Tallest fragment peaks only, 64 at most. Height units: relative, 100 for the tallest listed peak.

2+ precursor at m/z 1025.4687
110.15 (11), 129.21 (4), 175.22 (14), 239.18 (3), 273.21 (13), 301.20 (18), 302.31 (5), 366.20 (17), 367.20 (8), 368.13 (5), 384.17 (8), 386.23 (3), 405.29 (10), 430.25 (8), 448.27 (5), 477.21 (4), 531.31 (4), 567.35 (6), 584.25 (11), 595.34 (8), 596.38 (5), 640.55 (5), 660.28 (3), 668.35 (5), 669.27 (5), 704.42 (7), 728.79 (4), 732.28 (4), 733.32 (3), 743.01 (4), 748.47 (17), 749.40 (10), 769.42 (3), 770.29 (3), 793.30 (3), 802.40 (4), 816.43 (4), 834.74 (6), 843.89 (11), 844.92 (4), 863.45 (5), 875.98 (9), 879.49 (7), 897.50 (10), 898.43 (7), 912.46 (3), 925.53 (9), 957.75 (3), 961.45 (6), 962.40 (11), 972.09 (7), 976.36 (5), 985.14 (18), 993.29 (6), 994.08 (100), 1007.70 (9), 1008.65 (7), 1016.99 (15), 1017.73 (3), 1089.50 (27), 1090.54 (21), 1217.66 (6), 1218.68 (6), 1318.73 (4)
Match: HYM[+15.9949]FHTKPEDLTETER
Match probability: 99%
Molecular formula: C89H132N24O30S
Calculated mass: 2048.9262 Da
Precursor mass error: -1.6 ppm
Cleavages seen: 10 of 15
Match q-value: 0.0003
Observed mass: 2048.923 Da
Residues the ladder does not order: H1-Y2, P8-E9, L11-E13, T14-E15
Fragment matches: y9 at 1089.50, y9 isotope at 1090.54, b2 at 301.20, y6 at 748.47, y1 at 175.22, a2 at 273.21, y6 isotope at 749.40, y3 at 405.29, b3-H2O at 430.25, b4 at 595.34, a5 at 704.42, a4 at 567.35, y10 at 1217.66, y10 isotope at 1218.68, b7 at 961.45, b3 at 448.27, y7 at 863.45, b5 at 732.28, y11 at 1318.73, b6-NH3 at 816.43

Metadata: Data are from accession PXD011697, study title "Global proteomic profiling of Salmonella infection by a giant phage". The sample analysed here came from Salmonella phage SPN3US. Sample details: material: cells; medium: M9CA medium with glucose. The protease here was trypsin. Run on Orbitrap Fusion Lumos. Expect fragment mass errors of up to 0.5 m/z.